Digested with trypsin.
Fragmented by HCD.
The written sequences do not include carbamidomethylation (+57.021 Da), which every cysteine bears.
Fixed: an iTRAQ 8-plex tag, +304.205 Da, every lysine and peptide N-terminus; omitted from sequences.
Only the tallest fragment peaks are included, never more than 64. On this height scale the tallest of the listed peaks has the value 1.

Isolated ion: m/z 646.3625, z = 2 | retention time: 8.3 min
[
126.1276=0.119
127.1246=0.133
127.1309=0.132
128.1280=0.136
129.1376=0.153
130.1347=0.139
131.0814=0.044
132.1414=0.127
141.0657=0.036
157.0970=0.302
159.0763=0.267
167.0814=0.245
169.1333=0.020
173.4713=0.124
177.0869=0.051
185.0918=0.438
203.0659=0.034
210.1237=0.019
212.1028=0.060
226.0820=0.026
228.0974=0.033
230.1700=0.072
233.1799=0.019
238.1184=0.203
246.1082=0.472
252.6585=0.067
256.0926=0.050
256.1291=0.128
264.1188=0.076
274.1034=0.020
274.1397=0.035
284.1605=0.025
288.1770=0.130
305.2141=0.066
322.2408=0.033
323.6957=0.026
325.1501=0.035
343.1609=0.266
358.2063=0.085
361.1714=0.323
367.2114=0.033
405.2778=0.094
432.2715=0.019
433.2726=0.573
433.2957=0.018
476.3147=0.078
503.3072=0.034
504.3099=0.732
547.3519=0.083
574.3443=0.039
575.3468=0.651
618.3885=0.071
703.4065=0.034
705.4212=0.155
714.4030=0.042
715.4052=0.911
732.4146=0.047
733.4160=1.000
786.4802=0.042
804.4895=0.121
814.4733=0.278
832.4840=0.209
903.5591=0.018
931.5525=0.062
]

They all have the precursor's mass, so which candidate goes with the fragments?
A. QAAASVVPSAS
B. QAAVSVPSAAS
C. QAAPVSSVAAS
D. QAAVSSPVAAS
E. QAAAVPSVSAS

A, peptide QAAASVVPSAS.

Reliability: 99%
Fragment assignments: 157.0970 (PS-CO internal), 159.0763 (y2-H2O), 167.0814 (PS-H2O internal), 177.0869 (y2), 185.0918 (PS internal), 238.1184 (PSA-H2O internal), 246.1082 (y3-H2O), 256.1291 (PSA internal), 264.1188 (y3), 284.1605 (VPS internal), 305.2141 (tag ion), 343.1609 (y4-H2O), 361.1714 (y4), 405.2778 (a1), 433.2726 (b1), 476.3147 (a2), 504.3099 (b2), 547.3519 (a3), 575.3468 (b3), 705.4212 (a5), 715.4052 (b5-H2O), 733.4160 (b5), 804.4895 (a6), 814.4733 (b6-H2O), 832.4840 (b6), 903.5591 (a7), 931.5525 (b7)